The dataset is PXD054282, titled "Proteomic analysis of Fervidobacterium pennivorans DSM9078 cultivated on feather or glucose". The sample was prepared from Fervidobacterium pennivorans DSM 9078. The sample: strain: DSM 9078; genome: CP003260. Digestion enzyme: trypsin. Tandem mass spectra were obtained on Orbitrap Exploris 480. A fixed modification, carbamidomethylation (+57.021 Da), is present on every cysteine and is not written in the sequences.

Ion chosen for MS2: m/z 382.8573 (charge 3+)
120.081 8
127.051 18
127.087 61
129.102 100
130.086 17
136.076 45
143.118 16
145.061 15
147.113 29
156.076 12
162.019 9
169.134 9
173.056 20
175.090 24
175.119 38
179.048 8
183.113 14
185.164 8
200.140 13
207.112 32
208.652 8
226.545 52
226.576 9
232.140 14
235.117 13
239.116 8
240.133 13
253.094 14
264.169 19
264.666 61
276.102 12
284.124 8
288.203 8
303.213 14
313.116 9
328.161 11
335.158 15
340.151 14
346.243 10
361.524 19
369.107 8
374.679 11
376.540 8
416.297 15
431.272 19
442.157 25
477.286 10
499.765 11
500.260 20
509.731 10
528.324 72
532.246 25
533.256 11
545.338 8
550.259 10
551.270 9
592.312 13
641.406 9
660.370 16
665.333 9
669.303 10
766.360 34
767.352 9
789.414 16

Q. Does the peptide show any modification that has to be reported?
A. Yes, it bears oxidation on M1.

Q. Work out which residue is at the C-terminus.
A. Arginine, R.

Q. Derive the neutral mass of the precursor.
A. Subtract 1.00728 from the m/z and multiply the result by 3: 1145.550 Da.

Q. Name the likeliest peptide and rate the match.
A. M[+15.9949]DNELPQKR, 99%

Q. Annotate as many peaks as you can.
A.
175.119,y1
264.666,y4++
303.213,y2
313.116,b3-CH4SO
361.524,prec-CH4SO+++
431.272,y3
442.157,b4-CH4SO
500.260,y8++
528.324,y4
641.406,y5